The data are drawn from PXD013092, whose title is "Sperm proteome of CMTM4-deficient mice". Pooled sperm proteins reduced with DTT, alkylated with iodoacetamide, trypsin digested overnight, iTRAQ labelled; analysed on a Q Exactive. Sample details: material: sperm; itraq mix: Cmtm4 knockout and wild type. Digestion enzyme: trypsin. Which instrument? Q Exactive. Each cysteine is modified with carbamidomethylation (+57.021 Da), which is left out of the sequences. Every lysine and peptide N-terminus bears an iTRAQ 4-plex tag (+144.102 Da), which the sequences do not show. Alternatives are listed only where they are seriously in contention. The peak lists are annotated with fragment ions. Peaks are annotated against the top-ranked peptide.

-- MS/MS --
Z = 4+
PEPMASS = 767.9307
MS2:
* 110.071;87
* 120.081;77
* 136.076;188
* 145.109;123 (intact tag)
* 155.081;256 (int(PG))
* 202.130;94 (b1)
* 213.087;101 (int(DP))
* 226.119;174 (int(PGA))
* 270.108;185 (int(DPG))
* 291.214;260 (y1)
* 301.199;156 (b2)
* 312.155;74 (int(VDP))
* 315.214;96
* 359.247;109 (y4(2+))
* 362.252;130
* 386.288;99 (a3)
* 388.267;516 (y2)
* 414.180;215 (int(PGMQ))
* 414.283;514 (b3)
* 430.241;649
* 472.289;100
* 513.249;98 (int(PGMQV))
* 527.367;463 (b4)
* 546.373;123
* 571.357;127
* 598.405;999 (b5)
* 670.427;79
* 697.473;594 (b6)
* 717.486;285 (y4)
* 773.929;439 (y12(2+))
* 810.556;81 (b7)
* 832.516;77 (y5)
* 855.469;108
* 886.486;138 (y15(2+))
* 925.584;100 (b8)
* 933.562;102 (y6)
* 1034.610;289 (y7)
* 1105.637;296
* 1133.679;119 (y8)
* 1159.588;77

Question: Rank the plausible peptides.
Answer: GVLIAVLDTGVDPGAPGMQVTTDGKPK
Estimated probability: 99%

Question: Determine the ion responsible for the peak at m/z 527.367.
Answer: Peak m/z 527.367 -> b4: the first 4 residues (GVLI), charge 1+.

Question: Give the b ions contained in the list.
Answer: b1, b2, b3, b4, b5, b6, b7 and b8.

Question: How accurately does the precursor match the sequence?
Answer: Error -0.5 ppm vs. calculated m/z 767.9311.

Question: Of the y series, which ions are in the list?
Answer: y1, y2, y4, y5, y6, y7, y8, y12 and y15.